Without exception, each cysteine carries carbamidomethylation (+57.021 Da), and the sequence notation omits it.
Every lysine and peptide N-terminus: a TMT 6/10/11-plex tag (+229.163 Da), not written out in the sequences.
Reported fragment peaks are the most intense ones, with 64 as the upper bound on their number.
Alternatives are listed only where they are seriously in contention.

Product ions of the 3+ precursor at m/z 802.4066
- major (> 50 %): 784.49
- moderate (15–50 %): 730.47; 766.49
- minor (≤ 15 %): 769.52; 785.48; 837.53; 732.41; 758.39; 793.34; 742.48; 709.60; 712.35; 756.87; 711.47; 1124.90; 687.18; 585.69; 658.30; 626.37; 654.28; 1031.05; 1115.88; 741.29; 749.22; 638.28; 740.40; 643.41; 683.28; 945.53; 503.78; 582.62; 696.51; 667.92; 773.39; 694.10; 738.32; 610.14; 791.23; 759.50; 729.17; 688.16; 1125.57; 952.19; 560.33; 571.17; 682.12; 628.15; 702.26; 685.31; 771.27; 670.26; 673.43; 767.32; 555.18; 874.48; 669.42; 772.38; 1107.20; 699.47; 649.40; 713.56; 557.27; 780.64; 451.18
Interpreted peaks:
* 766.49 = y15++
* 837.53 = y17++ +AA
* 560.33 = b4
* 732.41 = b6 +GD
* 874.48 = b8 +AA
* 945.53 = b9 +A
* 793.34 = y16-H2O++ or y16-NH3++
Possible peptides:
1. DGTGGDAAAPGAAGTQAELPHRR, very high, 99%
Elemental formula: C96[13C]4H162N33[15N]O35
Calculated monoisotopic mass: 2404.2046 Da
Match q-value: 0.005
Source protein: Protein ERGIC-53 (Lman1, Q9D0F3)
Location: 31-53
Protein's organism: Mus musculus
Cleavage: one end was not made by the enzyme

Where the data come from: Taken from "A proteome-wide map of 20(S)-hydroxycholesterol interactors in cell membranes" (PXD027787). Sample organism: Mus musculus. A biotinylated, photoreactive chemoproteomics probe mimicking the osteogenic oxysterol 20(S)-hydroxycholesterol was used to map its protein interactors in membranes of living mouse fibroblasts. Probe pulldowns with competition by 20(S)-hydroxycholesterol and related sterols were quantified by TMT multiplexing or label-free analysis. Sample details: strain: NIH3T3; material: cell lysate; extract: biotinylated 20(S)-hydroxycholesterol probe pulldown; method: TMT10plex labelling, real-time search. Proteolysis: trypsin. Precursors were fragmented using CID. Low-resolution MS/MS; allow 0.5 m/z on fragment masses.